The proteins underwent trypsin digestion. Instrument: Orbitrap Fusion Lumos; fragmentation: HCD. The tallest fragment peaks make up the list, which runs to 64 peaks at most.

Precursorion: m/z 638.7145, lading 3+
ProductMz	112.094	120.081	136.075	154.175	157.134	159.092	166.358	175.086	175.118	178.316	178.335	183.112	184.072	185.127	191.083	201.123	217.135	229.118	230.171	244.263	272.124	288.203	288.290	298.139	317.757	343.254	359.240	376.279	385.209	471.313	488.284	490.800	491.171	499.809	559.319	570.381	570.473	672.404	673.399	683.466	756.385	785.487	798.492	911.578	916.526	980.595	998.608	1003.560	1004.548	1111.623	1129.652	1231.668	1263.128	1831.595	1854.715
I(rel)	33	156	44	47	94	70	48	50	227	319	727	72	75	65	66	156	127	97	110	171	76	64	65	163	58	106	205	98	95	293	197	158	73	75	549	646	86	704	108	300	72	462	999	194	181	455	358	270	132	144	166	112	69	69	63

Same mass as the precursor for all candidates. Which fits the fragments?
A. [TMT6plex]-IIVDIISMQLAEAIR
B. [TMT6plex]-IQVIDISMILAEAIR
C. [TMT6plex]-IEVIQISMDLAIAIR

(B)

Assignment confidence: 0.99
Assignments:
- y1, 175.118
- y2, 288.203
- y3, 359.240
- y4, 488.284
- y5, 559.319
- y6, 672.404
- y7, 785.487
- y8, 916.526
- y9, 1003.560
- y11, 1231.668
- b1, 343.254
- b2, 471.313
- b3, 570.381
- b4, 683.466
- b5, 798.492
- b6, 911.578
- b7, 998.608
- b8, 1129.652
- b7-H2O, 980.595
- int. LA-CO, 157.134
- int. IS-H2O, 183.112
- int. LA, 185.127
- int. IS, 201.123
- int. ID, 229.118
- int. AEA, 272.124
- int. LAEA, 385.209
- intact tag, 230.171